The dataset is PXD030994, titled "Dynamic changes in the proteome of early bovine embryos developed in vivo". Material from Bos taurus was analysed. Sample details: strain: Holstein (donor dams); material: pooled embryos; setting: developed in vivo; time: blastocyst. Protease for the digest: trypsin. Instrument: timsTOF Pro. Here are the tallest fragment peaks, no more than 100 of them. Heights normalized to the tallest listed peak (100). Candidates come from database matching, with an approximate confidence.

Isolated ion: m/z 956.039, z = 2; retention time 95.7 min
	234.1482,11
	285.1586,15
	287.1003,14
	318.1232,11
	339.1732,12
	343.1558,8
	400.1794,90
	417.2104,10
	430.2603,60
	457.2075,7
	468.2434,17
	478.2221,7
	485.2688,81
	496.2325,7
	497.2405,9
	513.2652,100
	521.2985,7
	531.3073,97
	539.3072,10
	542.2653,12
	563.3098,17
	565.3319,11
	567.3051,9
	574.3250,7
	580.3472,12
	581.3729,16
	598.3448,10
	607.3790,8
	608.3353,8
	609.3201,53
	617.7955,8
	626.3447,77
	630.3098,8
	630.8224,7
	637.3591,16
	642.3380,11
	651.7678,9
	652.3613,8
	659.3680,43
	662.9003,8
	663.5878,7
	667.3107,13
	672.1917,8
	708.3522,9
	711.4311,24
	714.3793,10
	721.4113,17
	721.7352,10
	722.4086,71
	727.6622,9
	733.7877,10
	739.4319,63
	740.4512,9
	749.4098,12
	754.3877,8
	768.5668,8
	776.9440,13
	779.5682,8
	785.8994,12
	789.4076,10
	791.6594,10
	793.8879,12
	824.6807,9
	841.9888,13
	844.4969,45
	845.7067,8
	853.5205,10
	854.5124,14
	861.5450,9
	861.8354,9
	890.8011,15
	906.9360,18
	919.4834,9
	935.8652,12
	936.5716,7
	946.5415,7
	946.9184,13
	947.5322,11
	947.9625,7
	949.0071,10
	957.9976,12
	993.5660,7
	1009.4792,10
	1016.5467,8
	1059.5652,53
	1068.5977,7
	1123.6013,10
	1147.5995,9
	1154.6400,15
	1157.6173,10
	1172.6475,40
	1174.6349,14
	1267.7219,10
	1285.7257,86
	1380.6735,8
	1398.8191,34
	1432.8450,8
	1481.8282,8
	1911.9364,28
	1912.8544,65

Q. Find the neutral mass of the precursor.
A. That works out to 1910.063 Da: (m/z − 1.00728) × 2.

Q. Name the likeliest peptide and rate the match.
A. DLNGILLLDTALQTPVSK (0.99)

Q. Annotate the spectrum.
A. y2 +SK at 234.1482 | y4 +PV at 430.2603 | y5 +T at 531.3073 | y6 +Q at 659.3680 | y10 at 1059.5652 | y11 +L at 1172.6475 | y12 +L at 1285.7257 | y13 +L at 1398.8191 | y16^2 +NGI at 841.9888 | b3 +DLN at 343.1558 | b4 +G at 400.1794 | b5 +I at 513.2652 | b6 +L at 626.3447 | b7 +L at 739.4319 | b10 +LDT at 1068.5977 | b14 at 1481.8282 | y6-NH3 at 642.3380 | y11-H2O at 1154.6400 | y12-H2O at 1267.7219 | b5-NH3 at 496.2325 | b6-H2O at 608.3353 | b6-NH3 at 609.3201 | b7-H2O at 721.4113 | b7-NH3 at 722.4086 | a5 at 485.2688 | precursor-NH3^2 at 947.5322

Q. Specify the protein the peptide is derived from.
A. Dual E2 ubiquitin-conjugating enzyme/E3 ubiquitin-protein ligase BIRC6 (BIRC6, E1BE13), residues 139 to 156.

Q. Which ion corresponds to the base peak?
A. The identity of the m/z 513.2652 peak is b5: the first 5 residues (DLNGI), charge 1+.